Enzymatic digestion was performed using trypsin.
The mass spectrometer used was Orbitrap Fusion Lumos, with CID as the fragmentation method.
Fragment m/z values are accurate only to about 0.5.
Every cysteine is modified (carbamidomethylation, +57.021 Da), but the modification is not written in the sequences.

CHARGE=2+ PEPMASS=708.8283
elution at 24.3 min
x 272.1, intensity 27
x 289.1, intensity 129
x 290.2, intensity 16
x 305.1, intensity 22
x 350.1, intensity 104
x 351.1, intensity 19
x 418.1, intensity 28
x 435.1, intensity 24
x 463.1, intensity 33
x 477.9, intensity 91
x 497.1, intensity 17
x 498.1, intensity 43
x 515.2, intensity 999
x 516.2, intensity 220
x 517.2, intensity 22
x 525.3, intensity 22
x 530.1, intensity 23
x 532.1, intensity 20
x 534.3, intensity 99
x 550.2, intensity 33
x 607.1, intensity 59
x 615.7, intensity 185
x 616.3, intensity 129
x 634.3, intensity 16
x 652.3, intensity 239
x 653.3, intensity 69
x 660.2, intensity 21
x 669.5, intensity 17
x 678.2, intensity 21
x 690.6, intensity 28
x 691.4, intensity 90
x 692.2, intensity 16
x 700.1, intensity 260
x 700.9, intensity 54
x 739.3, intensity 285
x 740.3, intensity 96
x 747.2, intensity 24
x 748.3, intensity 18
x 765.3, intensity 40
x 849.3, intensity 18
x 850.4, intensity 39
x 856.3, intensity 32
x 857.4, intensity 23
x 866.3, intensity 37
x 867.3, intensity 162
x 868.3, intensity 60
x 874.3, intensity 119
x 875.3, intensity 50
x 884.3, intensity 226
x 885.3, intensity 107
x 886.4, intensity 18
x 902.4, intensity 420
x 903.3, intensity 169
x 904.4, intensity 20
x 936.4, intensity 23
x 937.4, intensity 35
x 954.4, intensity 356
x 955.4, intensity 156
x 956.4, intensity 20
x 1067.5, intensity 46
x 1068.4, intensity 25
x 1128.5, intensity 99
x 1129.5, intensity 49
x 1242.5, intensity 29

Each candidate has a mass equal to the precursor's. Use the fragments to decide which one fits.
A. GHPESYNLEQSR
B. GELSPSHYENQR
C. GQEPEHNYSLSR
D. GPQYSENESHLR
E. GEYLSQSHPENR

Final answer: E, GEYLSQSHPENR. b and y ion matches: 1 for A, 3 for B, 6 for C, 3 for D and 19 for E.

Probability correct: 0.99
Peak annotations: {"289.1": "y2", "418.1": "y3", "515.2": "y4", "652.3": "y5", "739.3": "y6", "867.3": "y7", "954.4": "y8", "477.9": "y8++", "1067.5": "y9", "534.3": "y9++", "615.7": "y10++", "350.1": "b3", "463.1": "b4", "550.2": "b5", "678.2": "b6", "765.3": "b7", "902.4": "b8", "1128.5": "b10", "1242.5": "b11", "272.1": "y2-NH3", "498.1": "y4-NH3", "634.3": "y5-H2O", "850.4": "y7-NH3", "936.4": "y8-H2O", "937.4": "y8-NH3", "660.2": "b6-H2O", "747.2": "b7-H2O", "884.3": "b8-H2O", "435.1": "a4", "874.3": "a8", "700.1": "prec-H2O++", "351.1": "b3 isotope", "516.2": "y4 isotope", "653.3": "y5 isotope", "740.3": "y6 isotope", "868.3": "y7 isotope", "903.3": "b8 isotope", "955.4": "y8 isotope", "1068.4": "y9 isotope", "1129.5": "b10 isotope"}